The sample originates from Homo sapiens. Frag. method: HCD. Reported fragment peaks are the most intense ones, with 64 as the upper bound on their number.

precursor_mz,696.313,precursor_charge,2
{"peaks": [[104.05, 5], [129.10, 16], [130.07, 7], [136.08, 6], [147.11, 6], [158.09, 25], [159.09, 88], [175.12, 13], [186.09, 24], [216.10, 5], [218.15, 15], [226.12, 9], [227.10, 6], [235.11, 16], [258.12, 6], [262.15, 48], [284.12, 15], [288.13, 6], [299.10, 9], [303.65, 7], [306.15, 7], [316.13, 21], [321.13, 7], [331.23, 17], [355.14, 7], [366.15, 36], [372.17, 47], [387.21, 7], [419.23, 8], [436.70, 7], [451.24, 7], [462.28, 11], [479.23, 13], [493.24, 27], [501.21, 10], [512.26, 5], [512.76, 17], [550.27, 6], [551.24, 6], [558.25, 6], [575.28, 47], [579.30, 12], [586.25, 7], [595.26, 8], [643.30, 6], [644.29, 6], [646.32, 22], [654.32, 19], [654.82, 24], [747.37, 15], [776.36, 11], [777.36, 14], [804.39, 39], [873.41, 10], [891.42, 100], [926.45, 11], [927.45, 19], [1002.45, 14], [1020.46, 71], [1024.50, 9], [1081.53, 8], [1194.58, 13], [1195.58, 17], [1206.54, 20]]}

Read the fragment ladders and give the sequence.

The precursor is at m/z 696.313, its charge is 2+, and its neutral mass is 1390.611 Da.

From a start of water plus a proton (19.018), the y ions read from the C-terminal end:
y1 175.12: +156.10 = R
y2 262.15: +87.03 = S
y ion 575.28: +313.13 = a gap, not read here
y ion 646.32: +71.04 = A
y ion 747.37: +101.05 = T
y ion 804.39: +57.02 = G
y ion 891.42: +87.03 = S
y ion 1020.46: +129.04 = E
y ion 1206.54: +186.08 = W
MH+ minus the last y ion: 185.08 = possibly A + N, or G + Q

b series, read from the N-terminus, beginning at a proton (1.007):
b2 186.09: +185.08 = possibly A + N, or G + Q
b3 372.17: +186.08 = W
b4 501.21: +129.04 = E

Putting the steps together: [gap 185.08]WESGTA[gap 313.13]SR. This is not a full sequence.

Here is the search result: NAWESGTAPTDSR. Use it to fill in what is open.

185.08 Da is NA, whose residues add up to 185.080.
313.13 Da is PTD, whose residues add up to 313.127.
The whole peptide comes to 1390.611 Da, against 1390.611 measured.

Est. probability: 0.99
Annotated peaks:
- 158.09: a2
- 159.09: imm. W
- 175.12: y1
- 186.09: b2
- 258.12: int AW
- 262.15: y2
- 288.13: int WE-CO
- 316.13: int WE
- 355.14: b3-NH3
- 372.17: b3
- 501.21: b4
- 558.25: y5-NH3
- 575.28: y5
- 595.26: y11-NH3++
- 646.32: y6
- 747.37: y7
- 804.39: y8
- 873.41: y9-H2O
- 891.42: y9
- 1002.45: y10-H2O
- 1020.46: y10
- 1206.54: y11